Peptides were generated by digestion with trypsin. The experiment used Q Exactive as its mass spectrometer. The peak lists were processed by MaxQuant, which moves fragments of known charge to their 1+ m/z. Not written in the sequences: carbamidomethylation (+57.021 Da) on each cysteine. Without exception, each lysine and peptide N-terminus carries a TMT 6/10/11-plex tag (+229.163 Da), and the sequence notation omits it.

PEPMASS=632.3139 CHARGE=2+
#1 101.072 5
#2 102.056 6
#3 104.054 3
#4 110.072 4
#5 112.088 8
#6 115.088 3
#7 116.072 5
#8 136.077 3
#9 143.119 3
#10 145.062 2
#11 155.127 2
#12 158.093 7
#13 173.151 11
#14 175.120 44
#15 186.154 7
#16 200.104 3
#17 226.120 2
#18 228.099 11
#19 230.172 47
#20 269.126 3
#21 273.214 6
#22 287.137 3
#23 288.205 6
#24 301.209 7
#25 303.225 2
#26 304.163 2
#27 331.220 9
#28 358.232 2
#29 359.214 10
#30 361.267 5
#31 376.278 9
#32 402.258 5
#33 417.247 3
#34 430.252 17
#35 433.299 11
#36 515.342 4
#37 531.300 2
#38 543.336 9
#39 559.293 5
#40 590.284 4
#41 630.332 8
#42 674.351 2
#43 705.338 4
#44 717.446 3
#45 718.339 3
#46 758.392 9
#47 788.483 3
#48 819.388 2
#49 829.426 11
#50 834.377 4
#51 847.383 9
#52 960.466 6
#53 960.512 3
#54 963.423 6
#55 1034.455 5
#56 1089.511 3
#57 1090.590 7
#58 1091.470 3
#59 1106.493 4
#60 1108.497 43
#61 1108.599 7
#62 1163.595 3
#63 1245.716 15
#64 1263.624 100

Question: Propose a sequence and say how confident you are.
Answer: AEEAQAMER [near certain, 99%]

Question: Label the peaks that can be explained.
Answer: 101.072: imm. Q, 102.056: imm. E, 104.054: imm. M, 112.088: imm. R-NH3, 158.093: y_1-NH3, 175.120: y_1, 230.172: tag ion, 273.214: a_1, 287.137: y_2-NH3, 301.209: b_1, 304.163: y_2, 402.258: a_2, 430.252: b_2, 531.300: a_3, 559.293: b_3, 630.332: b_4, 705.338: y_6, 758.392: b_5, 829.426: b_6, 834.377: y_7, 960.466: b_7, 963.423: y_8, 1089.511: b_8, 1263.624: p